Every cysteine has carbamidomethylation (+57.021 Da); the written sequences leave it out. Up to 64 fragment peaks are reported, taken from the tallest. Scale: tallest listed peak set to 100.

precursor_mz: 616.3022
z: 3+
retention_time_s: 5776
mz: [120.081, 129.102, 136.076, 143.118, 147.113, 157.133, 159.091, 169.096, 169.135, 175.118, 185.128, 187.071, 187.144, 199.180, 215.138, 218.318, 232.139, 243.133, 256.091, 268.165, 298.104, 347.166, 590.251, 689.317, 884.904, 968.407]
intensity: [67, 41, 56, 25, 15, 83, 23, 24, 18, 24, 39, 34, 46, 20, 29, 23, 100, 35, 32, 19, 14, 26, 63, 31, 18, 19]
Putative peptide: GESAPAVAYGAAIVGADN[+0.9840]GR
P(correct): 90%
Alternatives: none found
Error: -0.5 ppm
Backbone bonds with an ion: 6 of 19
Taxon: Proteus mirabilis
Fragment annotation: y2 at 232.139; y6 at 590.251; Y immonium at 136.076; b2 at 187.071; b3-H2O at 256.091; y7 at 689.317; y3 at 347.166; y1 at 175.118; int PAV at 268.165

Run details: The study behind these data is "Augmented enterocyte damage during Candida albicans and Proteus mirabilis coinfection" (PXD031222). The study covers Candida albicans and Proteus mirabilis HI4320. Proteins were subjected to digestion with trypsin. Recorded on Q Exactive HF.